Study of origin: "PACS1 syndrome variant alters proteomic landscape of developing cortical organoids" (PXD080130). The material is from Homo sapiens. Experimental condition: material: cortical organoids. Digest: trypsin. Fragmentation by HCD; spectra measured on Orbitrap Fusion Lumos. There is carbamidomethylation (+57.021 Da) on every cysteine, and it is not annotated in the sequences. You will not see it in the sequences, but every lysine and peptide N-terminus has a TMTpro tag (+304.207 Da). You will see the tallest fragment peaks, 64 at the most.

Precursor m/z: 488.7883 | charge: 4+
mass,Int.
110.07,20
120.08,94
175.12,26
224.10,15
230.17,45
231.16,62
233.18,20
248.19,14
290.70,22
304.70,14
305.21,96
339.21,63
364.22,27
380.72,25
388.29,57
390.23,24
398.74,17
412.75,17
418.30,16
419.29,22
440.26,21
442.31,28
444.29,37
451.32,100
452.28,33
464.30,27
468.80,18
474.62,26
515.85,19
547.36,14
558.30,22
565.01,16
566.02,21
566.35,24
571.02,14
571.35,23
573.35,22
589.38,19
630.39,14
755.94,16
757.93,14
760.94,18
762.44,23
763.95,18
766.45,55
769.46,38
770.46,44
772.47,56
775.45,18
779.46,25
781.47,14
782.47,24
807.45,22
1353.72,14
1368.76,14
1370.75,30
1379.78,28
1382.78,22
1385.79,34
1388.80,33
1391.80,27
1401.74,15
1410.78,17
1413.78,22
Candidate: RFS[Phospho]FFKK (prob. 0.99)
PTMs: phosphorylation on S3
Precursor mass error: -1.3 ppm
From protein: Spectrin beta chain, non-erythrocytic 2 (SPTBN2, O15020)
Position in protein: 2382-2388
Species: Homo sapiens
Residues whose order the peaks leave open: none
Fragment ions: 451.32 = y1 | 442.31 = y2++ | 515.85 = y3++ | 589.38 = y4++ | 231.16 = b1++ | 304.70 = b2++ | 339.21 = b3-H3PO4++ | 464.30 = precursor-H3PO4++++ | 120.08 = immonium F | 305.21 = whole tag